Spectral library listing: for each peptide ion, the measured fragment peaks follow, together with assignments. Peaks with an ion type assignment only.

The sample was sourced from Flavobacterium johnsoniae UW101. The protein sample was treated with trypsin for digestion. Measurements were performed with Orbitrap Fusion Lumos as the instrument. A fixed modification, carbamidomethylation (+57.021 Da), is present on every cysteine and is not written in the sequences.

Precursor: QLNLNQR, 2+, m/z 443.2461
101.070 7 a1
175.118 18 y1
200.138 7 internal LN-CO
214.154 23 a2
224.138 16 b2-H2O
225.122 14 b2-NH3
228.133 7 internal LN
242.149 4 b2
243.108 4 internal NQ
286.150 9 y2-NH3
303.176 17 y2
338.181 8 b3-H2O
339.165 28 b3-NH3
356.191 3 b3
400.192 18 y3-NH3
417.218 49 y3
434.241 40 p-H2O²⁺
513.275 4 y4-NH3
530.301 34 y4
565.305 2 b5-H2O
627.317 22 y5-NH3
644.343 100 y5
757.426 14 y6
How sure: confident

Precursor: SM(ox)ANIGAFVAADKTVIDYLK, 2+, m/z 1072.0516
235.074 100 b2
260.195 29 y2
306.111 48 b3
356.155 32 b4-CH4SO
420.153 82 b4
423.259 27 y3
469.239 27 b5-CH4SO
505.242 25 a5
533.236 39 b5
538.284 39 y4
651.367 35 y5
851.482 33 y7
979.576 48 y8
1165.637 44 y10
1236.674 86 y11
1335.742 46 y12
1482.805 43 y13
1610.865 81 y15
How sure: confident